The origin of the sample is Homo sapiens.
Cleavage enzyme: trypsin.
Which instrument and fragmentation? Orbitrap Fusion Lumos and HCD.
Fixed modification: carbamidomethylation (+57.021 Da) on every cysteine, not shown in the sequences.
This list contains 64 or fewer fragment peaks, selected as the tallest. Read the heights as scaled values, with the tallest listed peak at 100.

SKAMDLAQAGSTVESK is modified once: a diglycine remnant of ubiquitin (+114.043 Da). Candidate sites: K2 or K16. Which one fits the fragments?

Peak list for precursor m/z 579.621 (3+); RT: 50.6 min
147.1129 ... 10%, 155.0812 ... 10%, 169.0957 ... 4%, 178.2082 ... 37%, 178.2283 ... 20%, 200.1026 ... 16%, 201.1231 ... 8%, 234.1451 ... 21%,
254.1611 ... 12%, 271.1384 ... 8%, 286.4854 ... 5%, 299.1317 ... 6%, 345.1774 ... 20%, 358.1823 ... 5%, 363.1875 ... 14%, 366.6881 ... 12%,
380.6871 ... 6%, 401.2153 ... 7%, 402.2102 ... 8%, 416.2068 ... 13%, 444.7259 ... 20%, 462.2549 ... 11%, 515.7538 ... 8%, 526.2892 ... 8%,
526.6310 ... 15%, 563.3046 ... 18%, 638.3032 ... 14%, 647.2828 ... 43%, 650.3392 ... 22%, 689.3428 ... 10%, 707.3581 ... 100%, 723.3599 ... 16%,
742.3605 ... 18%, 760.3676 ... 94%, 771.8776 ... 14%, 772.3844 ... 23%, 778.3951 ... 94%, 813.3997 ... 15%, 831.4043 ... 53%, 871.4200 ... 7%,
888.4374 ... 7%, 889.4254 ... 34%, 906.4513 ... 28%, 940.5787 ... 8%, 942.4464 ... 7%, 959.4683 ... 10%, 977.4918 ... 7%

The position is K2, as in SK[GG]AMDLAQAGSTVESK. Putting the modification on K2 matches y7 at 707.3581, b6 at 760.3676 and y8 at 778.3951; putting it on K16 does not.

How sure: confident
Matched peaks: 707.36: y7, 778.40: y8, 760.37: b6, 831.40: b7, 647.28: b5, 889.43: y9-17, 906.45: y9, 650.34: y6, 234.15: y2, 345.18: y3-18, 444.73: y9-18^2, 563.30: y5, 742.36: b6-18, 200.10: internal AQ, 813.40: b7-18, 363.19: y3, 638.30: b12^2, 416.21: b7^2, 462.25: y4, 147.11: y1, 959.47: b8, 689.34: y7-18, 271.14: internal AQA, 515.75: b9^2, 201.12: internal TV, 401.22: b3, 977.49: y10, 888.44: y9-18, 380.69: b6^2